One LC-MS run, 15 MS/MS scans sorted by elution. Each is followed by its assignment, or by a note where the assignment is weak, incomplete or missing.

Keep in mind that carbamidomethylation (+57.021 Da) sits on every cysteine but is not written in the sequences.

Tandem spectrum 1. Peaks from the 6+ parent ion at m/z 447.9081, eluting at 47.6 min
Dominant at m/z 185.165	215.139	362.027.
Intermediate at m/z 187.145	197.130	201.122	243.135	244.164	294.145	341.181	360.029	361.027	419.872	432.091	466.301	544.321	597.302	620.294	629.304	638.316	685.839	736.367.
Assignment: VIEIKIEGTEVTLHRPNDSKEM[Oxidation]K - 0.60
Fragment matches:
- 185.17: a2
- 294.15: y2
- 419.87: y10+++
- 597.30: y10-CH4SO++
- 620.29: y10-H2O++
- 629.30: y10++
- 638.32: y5
- 685.84: y11++
- 736.37: y12++

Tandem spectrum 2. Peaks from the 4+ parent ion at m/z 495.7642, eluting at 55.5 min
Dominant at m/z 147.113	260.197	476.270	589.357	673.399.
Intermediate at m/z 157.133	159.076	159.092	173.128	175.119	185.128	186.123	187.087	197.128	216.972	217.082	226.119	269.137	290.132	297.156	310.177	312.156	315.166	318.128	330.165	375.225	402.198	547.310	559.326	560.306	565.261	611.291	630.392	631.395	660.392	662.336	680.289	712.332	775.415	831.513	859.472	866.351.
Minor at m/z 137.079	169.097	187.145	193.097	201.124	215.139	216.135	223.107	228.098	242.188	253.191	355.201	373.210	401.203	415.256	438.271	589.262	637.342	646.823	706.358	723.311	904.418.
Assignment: GKESYDADKLNVALTDIK - 0.99
Modifications: none | Intensity explained: 44% | Cleavages seen: 13 of 17
Fragment matches:
- 147.11: y1
- 169.10: b2-NH3
- 186.12: b2
- 242.19: y2-H2O
- 260.20: y2
- 297.16: b3-H2O
- 312.16: int LTD-H2O
- 315.17: b3
- 330.17: int LTD
- 375.23: y3
- 401.20: int ALTD
- 402.20: b4
- 476.27: y4
- 565.26: b5
- 589.36: y5
- 611.29: b11++
- 660.39: y6
- 680.29: b6
- 866.35: b8

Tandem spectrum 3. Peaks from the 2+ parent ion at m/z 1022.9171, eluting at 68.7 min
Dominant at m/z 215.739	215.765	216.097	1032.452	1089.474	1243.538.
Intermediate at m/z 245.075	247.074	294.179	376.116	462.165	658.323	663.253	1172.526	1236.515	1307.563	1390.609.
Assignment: TNMDEFAM[Oxidation]GGSTENSYFK - 0.90
Modifications: oxidation on M8 | Intensity explained: 62% | Cleavages seen: 8 of 17
Fragment matches:
- 216.10: b2
- 245.08: int DE
- 247.07: int MD
- 294.18: y2
- 376.12: int MDE
- 462.17: b4
- 658.32: y5
- 1032.45: y9
- 1089.47: y10
- 1172.53: y11-CH4SO
- 1236.52: y11
- 1307.56: y12

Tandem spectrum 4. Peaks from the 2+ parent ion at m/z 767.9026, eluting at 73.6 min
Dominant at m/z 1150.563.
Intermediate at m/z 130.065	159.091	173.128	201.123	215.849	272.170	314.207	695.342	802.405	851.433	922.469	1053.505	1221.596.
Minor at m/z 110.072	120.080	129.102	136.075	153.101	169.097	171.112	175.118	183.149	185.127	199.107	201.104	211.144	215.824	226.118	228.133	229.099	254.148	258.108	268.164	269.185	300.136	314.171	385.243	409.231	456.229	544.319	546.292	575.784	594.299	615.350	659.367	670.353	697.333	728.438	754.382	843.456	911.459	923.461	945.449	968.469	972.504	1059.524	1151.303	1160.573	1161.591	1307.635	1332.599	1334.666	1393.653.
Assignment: TVLAPMAGVTNSAFR - 0.99
Modifications: none | Intensity explained: 62% | Cleavages seen: 9 of 14
Fragment matches:
- 120.08: Imm-F
- 169.10: int AP
- 173.13: a2
- 175.12: y1
- 185.13: int LA
- 201.10: int PM-CO
- 201.12: b2
- 228.13: int AGV
- 229.10: int PM
- 300.14: int APM
- 314.21: b3
- 385.24: b4
- 456.23: int PMAGV
- 575.78: y11++
- 594.30: y5
- 695.34: y6
- 851.43: y8
- 922.47: y9
- 1053.51: y10
- 1150.56: y11
- 1221.60: y12

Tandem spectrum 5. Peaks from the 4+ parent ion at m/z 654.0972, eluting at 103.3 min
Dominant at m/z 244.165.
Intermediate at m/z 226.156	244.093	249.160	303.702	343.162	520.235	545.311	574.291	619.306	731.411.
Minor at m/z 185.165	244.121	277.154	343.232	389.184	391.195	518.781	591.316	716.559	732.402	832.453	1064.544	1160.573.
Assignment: YLNEVVPALTEKFNYTSVMAVPK - 0.90
Modifications: none | Intensity explained: 81% | Cleavages seen: 9 of 22
Fragment matches:
- 226.16: y2-H2O
- 244.09: int NE
- 244.17: y2
- 249.16: a2
- 277.15: b2
- 343.16: int NEV
- 343.23: y3
- 389.18: int SVMA
- 391.20: b3
- 520.24: b4
- 545.31: y5
- 591.32: a5
- 619.31: b5
- 731.41: y7
- 832.45: y8

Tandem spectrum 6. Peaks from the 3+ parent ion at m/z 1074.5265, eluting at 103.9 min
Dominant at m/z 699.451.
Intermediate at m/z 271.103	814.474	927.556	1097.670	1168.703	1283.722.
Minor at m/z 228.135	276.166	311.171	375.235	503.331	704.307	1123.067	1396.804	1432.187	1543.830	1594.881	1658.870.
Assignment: NSSAGTGFNAANGEWVDM[Oxidation]IDAGIIDPVKVTR - 0.90
Modifications: oxidation on M18 | Intensity explained: 93% | Cleavages seen: 12 of 30
Fragment matches:
- 271.10: b3-H2O
- 276.17: y2
- 375.24: y3
- 503.33: y4
- 699.45: y6
- 704.31: b8-H2O
- 814.47: y7
- 927.56: y8
- 1097.67: y10
- 1168.70: y11
- 1283.72: y12
- 1396.80: y13
- 1543.83: y14
- 1594.88: y15-CH4SO
- 1658.87: y15

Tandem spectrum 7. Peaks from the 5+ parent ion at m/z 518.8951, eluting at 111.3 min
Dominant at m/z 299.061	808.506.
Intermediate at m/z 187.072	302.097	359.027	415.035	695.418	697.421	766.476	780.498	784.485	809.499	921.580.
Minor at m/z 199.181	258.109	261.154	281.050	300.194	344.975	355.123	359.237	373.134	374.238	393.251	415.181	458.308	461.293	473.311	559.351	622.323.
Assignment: TNRPLLIIADDVDGEALPTLVLNK - 0.90
Modifications: none | Intensity explained: 46% | Cleavages seen: 7 of 23
Fragment matches:
- 258.11: int GEA
- 261.15: y2
- 302.10: int ADD
- 373.13: int DGEA
- 374.24: y3
- 415.18: int IADD
- 461.29: b8++
- 473.31: y4
- 695.42: b6
- 766.48: y7-H2O
- 784.49: y7
- 808.51: b7
- 921.58: b8

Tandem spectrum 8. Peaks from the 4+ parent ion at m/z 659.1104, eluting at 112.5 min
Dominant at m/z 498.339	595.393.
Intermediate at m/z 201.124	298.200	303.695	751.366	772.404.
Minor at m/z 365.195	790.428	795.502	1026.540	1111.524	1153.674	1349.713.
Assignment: INHPIQSIFWIMKDDSLPPLIR - 0.90
Modifications: none | Intensity explained: 82% | Cleavages seen: 7 of 21
Fragment matches:
- 201.12: int SI
- 298.20: y5++
- 365.20: b3
- 498.34: y4
- 595.39: y5
- 772.40: b7-H2O
- 790.43: b7
- 795.50: y7
- 1153.67: y10
- 1349.71: b11

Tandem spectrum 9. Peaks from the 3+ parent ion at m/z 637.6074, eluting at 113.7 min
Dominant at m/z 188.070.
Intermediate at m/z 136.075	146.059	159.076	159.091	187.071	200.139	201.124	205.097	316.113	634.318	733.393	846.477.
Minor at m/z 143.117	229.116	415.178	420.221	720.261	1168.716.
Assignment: DAEVIDEEDDNKWFW - 0.90
Modifications: none | Intensity explained: 43% | Cleavages seen: 4 of 14
Fragment matches:
- 159.08: a2
- 159.09: Imm-W
- 187.07: b2
- 205.10: y1
- 316.11: b3
- 415.18: b4

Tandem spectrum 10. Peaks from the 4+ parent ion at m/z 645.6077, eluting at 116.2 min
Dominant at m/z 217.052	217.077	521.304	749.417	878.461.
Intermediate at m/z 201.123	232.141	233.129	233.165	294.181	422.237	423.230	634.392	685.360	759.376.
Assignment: INDKGKLELFLPYGLEDIVQFK - 0.90
Modifications: none | Intensity explained: 47% | Cleavages seen: 6 of 21
Fragment matches:
- 294.18: y2
- 422.24: y3
- 521.30: y4
- 634.39: y5
- 749.42: y6
- 878.46: y7

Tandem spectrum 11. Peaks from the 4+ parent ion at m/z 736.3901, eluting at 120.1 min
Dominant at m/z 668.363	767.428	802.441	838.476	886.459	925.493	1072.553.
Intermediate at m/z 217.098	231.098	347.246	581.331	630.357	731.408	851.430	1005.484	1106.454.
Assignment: VAEATELTKKDSAAAVDAVFSAVSSYLAK - 0.90
Modifications: none | Intensity explained: 67% | Cleavages seen: 7 of 28
Fragment matches:
- 231.10: int TE
- 581.33: y5
- 668.36: y6
- 767.43: y7
- 838.48: y8
- 886.46: b18++
- 925.49: y9
- 1072.55: y10

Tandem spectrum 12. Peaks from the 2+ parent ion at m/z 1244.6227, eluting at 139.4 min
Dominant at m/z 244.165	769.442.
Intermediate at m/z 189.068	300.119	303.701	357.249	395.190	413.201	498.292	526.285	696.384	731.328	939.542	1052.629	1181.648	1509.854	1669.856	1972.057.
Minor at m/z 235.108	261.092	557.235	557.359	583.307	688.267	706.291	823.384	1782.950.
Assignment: GMESLGMICSLQELGLPDSIIPK - 0.90
Modifications: only the fixed ones | Intensity explained: 81% | Cleavages seen: 11 of 22
Fragment matches:
- 189.07: b2
- 244.17: y2
- 300.12: int PDS
- 357.25: y3
- 413.20: int LPDS
- 526.29: int PDSII
- 557.24: b6-H2O
- 557.36: y5
- 688.27: b7-H2O
- 706.29: b7
- 769.44: y7
- 939.54: y9
- 1052.63: y10
- 1181.65: y11
- 1509.85: y14
- 1669.86: y15
- 1782.95: y16

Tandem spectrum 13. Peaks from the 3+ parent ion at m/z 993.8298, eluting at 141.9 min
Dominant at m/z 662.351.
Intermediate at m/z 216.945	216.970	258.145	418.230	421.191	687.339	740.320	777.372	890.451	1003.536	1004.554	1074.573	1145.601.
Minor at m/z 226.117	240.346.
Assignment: MGSTAVDMIKNDSELELAALLDPFAAEK - 0.90
Modifications: none | Intensity explained: 74% | Cleavages seen: 8 of 27
Fragment matches:
- 258.15: y2-H2O
- 418.23: y4
- 662.35: y6
- 740.32: b14++
- 777.37: y7
- 890.45: y8
- 1003.54: y9
- 1074.57: y10
- 1145.60: y11

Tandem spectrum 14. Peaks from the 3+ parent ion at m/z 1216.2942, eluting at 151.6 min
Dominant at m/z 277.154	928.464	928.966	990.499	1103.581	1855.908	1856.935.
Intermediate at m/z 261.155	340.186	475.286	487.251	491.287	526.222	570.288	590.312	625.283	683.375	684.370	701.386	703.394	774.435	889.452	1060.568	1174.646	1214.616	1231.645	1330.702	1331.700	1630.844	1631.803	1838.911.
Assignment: YLLTPEIFTILETQEPGAGNEVQLTDAIDTLNK - 0.90
Modifications: none | Intensity explained: 81% | Cleavages seen: 14 of 32
Fragment matches:
- 261.16: y2
- 277.15: b2
- 340.19: int PEI
- 475.29: y4
- 487.25: y9-NH3++
- 491.29: b4
- 526.22: int PGAGNE
- 590.31: y5
- 701.39: int PEIFTI
- 703.39: y6
- 774.44: y7
- 889.45: y8
- 928.46: y18++
- 928.97: y18++ 13C
- 990.50: y9
- 1060.57: b9-H2O
- 1103.58: y10
- 1214.62: y11-NH3
- 1231.65: y11
- 1330.70: y12
- 1331.70: y12 13C
- 1630.84: y15
- 1838.91: y18-NH3
- 1855.91: y18

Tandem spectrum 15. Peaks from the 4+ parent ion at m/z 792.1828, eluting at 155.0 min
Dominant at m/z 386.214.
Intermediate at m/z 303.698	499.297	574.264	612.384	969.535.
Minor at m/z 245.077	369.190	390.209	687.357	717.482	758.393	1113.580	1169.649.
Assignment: LCSNVLAQQVIQTSLGGVQSIDELLLPGGR - 0.90
Modifications: only the fixed ones | Intensity explained: 83% | Cleavages seen: 8 of 29
Fragment matches:
- 245.08: int DE
- 369.19: y4-NH3
- 386.21: y4
- 499.30: y5
- 574.26: b5
- 612.38: y6
- 758.39: b7
- 969.54: y9
- 1113.58: b10
- 1169.65: y11

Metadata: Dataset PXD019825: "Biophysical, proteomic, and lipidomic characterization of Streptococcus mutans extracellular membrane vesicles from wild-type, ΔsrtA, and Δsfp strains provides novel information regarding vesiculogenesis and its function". This one is from Streptococcus mutans serotype C. Sample details: material: cytoplasmic membrane; medium: Terleckyj defined medium; genotype: srtA deletion. Protein digestion was performed with trypsin. Acquisition was done on Q Exactive HF.